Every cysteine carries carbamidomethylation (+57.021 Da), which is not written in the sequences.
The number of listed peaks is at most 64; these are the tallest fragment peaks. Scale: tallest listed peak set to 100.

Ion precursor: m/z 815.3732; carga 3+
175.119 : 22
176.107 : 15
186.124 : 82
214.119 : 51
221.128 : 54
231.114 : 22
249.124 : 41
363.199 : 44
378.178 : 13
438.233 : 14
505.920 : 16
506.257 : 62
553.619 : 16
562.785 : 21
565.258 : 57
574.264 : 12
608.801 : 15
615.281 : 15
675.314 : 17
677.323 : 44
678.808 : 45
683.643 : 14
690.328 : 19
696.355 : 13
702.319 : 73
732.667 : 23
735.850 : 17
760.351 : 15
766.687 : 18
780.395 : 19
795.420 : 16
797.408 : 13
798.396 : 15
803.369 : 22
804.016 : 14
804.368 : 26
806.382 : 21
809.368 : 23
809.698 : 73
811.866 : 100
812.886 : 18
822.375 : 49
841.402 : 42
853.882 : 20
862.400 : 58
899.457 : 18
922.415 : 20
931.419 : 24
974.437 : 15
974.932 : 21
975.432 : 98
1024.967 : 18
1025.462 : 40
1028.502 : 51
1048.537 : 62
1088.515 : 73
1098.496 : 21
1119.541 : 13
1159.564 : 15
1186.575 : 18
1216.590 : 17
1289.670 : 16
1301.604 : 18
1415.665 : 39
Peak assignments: 175.119 is y1, 221.128 is a2, 231.114 is b2-H2O, 249.124 is b2, 363.199 is y3, 378.178 is b3-H2O, 565.258 is y5, 608.801 is y10++, 677.323 is y11++, 678.808 is b12++, 683.643 is y18+++, 702.319 is y6, 732.667 is y19+++, 803.369 is y14-NH3++, 804.368 is b7-H2O, 809.368 is prec-H2O+++, 809.698 is prec-NH3+++, 811.866 is y14++, 822.375 is b7, 853.882 is y15-NH3++, 862.400 is y15++, 922.415 is y16-NH3++, 931.419 is b16-H2O++, 974.437 is y17++, 974.932 is b17-H2O++, 975.432 is y8, 1024.967 is y18++, 1025.462 is y18++ isotope, 1088.515 is y9, 1098.496 is y19++, 1216.590 is y10
Putative peptide: FTFTSHTPGDHQICLHSN[Deamidated]STR
Chance of being right: 99%
Modified residues: deamidation on N18
Formula: C104H154N32O35S
Theoretical neutral mass: 2443.0975 Da
From protein: Transmembrane emp24 domain-containing protein 4 (TMED4, Q7Z7H5)
Location: 100-120
Species: Homo sapiens
Residues whose order the peaks leave open: F1-T2, S5-H6, P8-D10, C14-L15, S17-N18, S19-T20

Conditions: The sample is from Homo sapiens. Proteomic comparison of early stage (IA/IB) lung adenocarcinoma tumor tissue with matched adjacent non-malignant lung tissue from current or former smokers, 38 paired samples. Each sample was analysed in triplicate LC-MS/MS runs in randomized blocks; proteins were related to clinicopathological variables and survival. The sample: material: lung tissue; clinical group: adjacent non-malignant lung tissue; method: nanoLC-MS/MS, Q Exactive Plus, data-dependent, label-free. The sample was digested using trypsin. The fragmentation method was HCD.